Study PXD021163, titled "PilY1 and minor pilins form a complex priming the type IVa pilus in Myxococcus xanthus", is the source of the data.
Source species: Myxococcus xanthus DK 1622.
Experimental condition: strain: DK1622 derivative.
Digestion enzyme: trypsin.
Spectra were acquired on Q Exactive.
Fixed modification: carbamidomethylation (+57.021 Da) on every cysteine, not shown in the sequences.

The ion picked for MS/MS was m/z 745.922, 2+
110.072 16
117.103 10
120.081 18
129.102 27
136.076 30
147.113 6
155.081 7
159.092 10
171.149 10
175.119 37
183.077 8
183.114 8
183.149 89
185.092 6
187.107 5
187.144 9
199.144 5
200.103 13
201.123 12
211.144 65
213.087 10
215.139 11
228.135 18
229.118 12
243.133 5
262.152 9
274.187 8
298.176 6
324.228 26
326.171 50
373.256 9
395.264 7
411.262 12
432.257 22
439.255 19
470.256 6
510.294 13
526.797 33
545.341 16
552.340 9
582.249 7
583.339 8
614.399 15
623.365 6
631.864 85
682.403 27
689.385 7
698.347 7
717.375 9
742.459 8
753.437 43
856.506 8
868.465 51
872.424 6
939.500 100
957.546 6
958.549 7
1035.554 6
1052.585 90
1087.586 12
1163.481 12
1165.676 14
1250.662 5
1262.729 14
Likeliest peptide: LDPILADAHLGLSR, high
Calculated monoisotopic mass: 1489.8253 Da; Explained intensity: 74%; Backbone bonds with an ion: 12 of 13; Protein: MJ0042 family finger-like domain/tetratricopeptide repeat protein (MXAN_1942, Q1DAZ3); Neutral mass: 1489.829 Da; Order not fixed by the main ion series: G11-L12
Annotation: 939.500 is y9, 1052.585 is y10, 183.149 is int. PI-CO, 631.864 is y12++, 211.144 is int. PI, 868.465 is y8, 326.171 is b3, 753.437 is y7, 175.119 is y1, 526.797 is y10++, 682.403 is y6, 324.228 is int. PIL, 432.257 is y4, 439.255 is b4, 110.072 is imm. H, 545.341 is y5, 1262.729 is y12, 1165.676 is y11, 510.294 is int. PILAD, 411.262 is a4, 229.118 is b2, 201.123 is a2, 213.087 is int. DP, 262.152 is y2, 552.340 is b5, 583.339 is y11++, 395.264 is int. PILA, 689.385 is y13++, 185.092 is int. DP-CO, 470.256 is y9++, 298.176 is a3, 1035.554 is y10-NH3